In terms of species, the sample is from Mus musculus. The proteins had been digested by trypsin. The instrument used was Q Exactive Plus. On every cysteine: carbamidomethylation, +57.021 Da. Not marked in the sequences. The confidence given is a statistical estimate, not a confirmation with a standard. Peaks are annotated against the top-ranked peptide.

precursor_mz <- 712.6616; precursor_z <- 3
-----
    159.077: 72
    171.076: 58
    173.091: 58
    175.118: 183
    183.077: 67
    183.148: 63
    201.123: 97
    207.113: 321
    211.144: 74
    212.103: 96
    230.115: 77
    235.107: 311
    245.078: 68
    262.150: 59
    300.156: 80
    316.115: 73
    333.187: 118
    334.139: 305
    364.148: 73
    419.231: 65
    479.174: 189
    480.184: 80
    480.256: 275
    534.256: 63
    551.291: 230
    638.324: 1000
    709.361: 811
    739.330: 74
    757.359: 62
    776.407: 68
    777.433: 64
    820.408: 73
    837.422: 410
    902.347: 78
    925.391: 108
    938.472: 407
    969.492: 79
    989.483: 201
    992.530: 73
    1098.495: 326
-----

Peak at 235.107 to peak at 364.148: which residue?
The distance between the peaks is 129.041, which fits the residue mass of glutamate (E), 129.043.

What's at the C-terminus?
That is arginine (R).

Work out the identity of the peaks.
{"175.118": "y1 +R", "262.150": "y2 +S", "333.187": "y3 +A", "480.256": "y4 +F", "551.291": "y5 +A", "638.324": "y6 +S", "709.361": "y7 +A", "837.422": "y8 +Q", "938.472": "y9 +T", "1098.495": "y10 +C", "235.107": "b2 +YA", "364.148": "b3 +E", "479.174": "b4 +D", "739.330": "b6 +IF", "925.391": "b8 +GE", "207.113": "a2", "159.077": "internal AS", "212.103": "internal TQ-H2O", "230.115": "internal TQ", "245.078": "internal ED", "300.156": "internal GEI", "316.115": "internal AED", "334.139": "internal FGE"}

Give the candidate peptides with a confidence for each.
YAEDIFGEICTQASAFASR (confidence 99%)

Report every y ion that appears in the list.
y1, y2, y3, y4, y5, y6, y7, y8, y9 and y10.

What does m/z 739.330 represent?
m/z 739.330, ion b6, the first 6 residues (YAEDIF), charge 1+.

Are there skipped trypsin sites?
No missed sites.

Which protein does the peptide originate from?
Actin-binding protein WASF2 (Wasf2, Q8BH43), residues 46 to 64.